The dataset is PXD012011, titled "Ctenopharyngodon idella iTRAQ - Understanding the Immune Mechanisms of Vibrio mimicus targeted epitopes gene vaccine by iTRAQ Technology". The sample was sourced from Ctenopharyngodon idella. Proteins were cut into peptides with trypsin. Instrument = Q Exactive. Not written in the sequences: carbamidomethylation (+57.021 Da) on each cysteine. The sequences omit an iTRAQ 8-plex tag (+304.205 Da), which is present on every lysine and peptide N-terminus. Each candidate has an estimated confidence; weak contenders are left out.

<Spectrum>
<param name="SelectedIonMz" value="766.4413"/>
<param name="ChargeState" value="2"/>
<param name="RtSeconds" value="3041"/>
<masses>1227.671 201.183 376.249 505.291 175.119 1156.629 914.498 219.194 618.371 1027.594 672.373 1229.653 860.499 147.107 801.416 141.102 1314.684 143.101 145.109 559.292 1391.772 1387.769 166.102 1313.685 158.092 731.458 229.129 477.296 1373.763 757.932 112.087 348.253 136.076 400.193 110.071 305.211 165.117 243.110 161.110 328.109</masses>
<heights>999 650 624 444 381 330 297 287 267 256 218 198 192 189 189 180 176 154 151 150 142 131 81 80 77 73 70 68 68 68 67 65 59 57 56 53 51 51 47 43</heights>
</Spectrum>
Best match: AEILELAGNAAR
Probability: 99%
Elemental formula: C59[13C]7H114N19[15N]O21; Precursor error: +0.5 ppm; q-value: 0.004; Species: Ctenopharyngodon idella; Observed mass: 1530.868 Da
Fragment ions:
112.087  R-NH3 immonium
158.092  y1-NH3
175.119  y1
229.129  y2-NH3
243.110  internal AGN
305.211  whole tag
348.253  a1
376.249  b1
477.296  a2
505.291  b2
559.292  y6
618.371  b3
672.373  y7
731.458  b4
757.932  p-NH3++
801.416  y8
860.499  b5
914.498  y9
1027.594  y10
1156.629  y11